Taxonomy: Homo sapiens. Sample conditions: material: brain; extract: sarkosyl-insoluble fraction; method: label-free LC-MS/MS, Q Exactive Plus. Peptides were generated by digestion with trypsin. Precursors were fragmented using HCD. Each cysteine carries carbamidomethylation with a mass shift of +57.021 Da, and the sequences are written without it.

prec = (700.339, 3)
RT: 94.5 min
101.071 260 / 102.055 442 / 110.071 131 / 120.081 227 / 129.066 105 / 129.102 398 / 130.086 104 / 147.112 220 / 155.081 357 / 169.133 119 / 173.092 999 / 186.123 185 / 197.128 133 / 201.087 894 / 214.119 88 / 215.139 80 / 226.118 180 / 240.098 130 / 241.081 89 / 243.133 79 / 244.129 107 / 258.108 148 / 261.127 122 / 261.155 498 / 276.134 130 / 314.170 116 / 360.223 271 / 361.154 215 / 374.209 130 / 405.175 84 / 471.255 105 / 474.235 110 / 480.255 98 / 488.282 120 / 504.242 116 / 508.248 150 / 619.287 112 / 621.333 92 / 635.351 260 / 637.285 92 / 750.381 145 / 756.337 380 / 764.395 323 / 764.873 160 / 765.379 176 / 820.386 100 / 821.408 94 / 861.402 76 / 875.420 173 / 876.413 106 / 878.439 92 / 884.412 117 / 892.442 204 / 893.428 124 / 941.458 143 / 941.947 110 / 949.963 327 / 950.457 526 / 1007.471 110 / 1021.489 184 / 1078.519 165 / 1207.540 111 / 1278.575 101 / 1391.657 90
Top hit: AELEQHLEQEQEFQVNK
ID confidence: 0.99
Monoisotopic mass: 2097.9967 Da
Intensity explained: 77%
Order taken from the database: A1-E2, E4-Q5
Ions assigned: {"147.11": "y1", "261.16": "y2", "360.22": "y3", "488.28": "y4", "635.35": "y5", "764.40": "y6", "892.44": "y7", "1021.49": "y8", "1278.58": "y10", "1391.66": "y11", "764.87": "y12²⁺", "893.43": "y14²⁺", "949.96": "y15²⁺", "201.09": "b2", "314.17": "b3", "821.41": "b7", "950.46": "b8", "1078.52": "b9", "1207.54": "b10", "129.10": "y1-H2O", "130.09": "y1-NH3", "244.13": "y2-NH3", "471.26": "y4-NH3", "875.42": "y7-NH3", "820.39": "y13-NH3²⁺", "884.41": "y14-H2O²⁺", "941.46": "y15-NH3²⁺", "861.40": "b14-H2O²⁺", "173.09": "a2", "186.12": "internal VN-CO", "214.12": "internal VN", "215.14": "internal EL-CO", "240.10": "internal EQ-H2O", "243.13": "internal EL", "258.11": "internal EQ", "276.13": "internal FQ", "405.18": "internal QEF", "504.24": "internal EFQV", "508.25": "internal LEQH", "101.07": "Q immonium", "102.06": "E immonium", "110.07": "H immonium", "120.08": "F immonium", "765.38": "y12²⁺ iso1"}